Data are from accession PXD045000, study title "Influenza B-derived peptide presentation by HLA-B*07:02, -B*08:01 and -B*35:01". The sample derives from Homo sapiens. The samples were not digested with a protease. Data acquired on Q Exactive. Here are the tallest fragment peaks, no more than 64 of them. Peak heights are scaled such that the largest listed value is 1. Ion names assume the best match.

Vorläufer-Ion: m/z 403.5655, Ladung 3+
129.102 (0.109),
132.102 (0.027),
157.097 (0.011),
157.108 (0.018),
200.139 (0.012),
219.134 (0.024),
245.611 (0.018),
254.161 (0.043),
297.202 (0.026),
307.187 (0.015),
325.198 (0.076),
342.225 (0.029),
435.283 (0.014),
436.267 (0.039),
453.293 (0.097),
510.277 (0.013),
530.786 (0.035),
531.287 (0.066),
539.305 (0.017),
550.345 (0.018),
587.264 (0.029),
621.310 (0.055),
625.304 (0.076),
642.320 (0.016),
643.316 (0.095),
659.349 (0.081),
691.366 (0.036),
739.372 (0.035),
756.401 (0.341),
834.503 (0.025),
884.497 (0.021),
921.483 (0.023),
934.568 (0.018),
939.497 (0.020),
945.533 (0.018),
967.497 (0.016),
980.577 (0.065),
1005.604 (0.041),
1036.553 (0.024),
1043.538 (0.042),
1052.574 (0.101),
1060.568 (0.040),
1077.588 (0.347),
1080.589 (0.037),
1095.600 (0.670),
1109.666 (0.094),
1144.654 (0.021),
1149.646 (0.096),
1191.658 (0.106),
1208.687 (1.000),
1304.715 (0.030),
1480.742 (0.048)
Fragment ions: 132.102 y1, 531.287 y4, 659.349 y5, 756.401 y6, 884.497 y7, 1052.574 y9, 254.161 b2, 325.198 b3, 453.293 b4, 550.345 b5, 834.503 b7, 1077.588 b9, 539.305 b9²⁺, 642.320 y5-NH3, 739.372 y6-NH3, 307.187 b3-H2O, 435.283 b4-H2O, 436.267 b4-NH3, 945.533 b8-NH3, 1060.568 b9-NH3, 530.786 b9-NH3²⁺, 297.202 a3, 1208.687 precursor, 510.277 int. PQRQ, 625.304 int. PQRQD
Rank 1: RPAKPQRQDL - 99%
Modified residues: none | Elemental formula: C51H89N19O15 | Mass error: -3.2 ppm | Explained intensity: 59% | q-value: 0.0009 | Taxon: Homo sapiens | Measured neutral mass: 1207.675 Da | Residues whose order the peaks leave open: Q8-D9